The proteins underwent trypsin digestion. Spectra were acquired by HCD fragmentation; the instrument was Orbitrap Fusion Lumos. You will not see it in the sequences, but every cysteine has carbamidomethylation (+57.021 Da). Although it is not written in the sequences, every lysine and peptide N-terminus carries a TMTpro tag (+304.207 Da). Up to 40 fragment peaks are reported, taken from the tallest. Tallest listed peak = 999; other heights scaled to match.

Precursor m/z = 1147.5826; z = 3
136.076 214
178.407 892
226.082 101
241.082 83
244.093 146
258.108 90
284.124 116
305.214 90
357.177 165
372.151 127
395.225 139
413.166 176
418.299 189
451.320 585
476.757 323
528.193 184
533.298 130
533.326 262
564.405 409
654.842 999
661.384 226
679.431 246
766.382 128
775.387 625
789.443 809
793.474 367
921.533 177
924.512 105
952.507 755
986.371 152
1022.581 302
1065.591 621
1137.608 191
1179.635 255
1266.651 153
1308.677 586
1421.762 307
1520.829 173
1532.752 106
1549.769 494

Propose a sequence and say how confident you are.
IDQQYLNEIVGGQEPGEEDTQNDLK
Conf.: 0.99
Could also be: n/a

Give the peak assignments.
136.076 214 imm. Y
178.407 892 ?
226.082 101 ?
241.082 83 ?
244.093 146 DQ internal
258.108 90 QE internal
284.124 116 EPG internal
305.214 90 intact tag
357.177 165 LNE internal
372.151 127 DQQ internal
395.225 139 ?
413.166 176 EPGE internal
418.299 189 b1
451.320 585 y1
476.757 323 ?
528.193 184 PGEED internal
533.298 130 ?
533.326 262 b2
564.405 409 y2
654.842 999 ?
661.384 226 b3
679.431 246 y3
766.382 128 y11-H2O++
775.387 625 y11++
789.443 809 b4
793.474 367 y4
921.533 177 y5
924.512 105 a5
952.507 755 b5
986.371 152 ?
1022.581 302 y6
1065.591 621 b6
1137.608 191 y7
1179.635 255 b7
1266.651 153 y8
1308.677 586 b8
1421.762 307 b9
1520.829 173 b10
1532.752 106 y11-NH3
1549.769 494 y11

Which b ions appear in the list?
b1, b2, b3, b4, b5, b6, b7, b8, b9 and b10.

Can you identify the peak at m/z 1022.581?
Peak m/z 1022.581 -> y6: the last 6 residues (TQNDLK), charge 1+.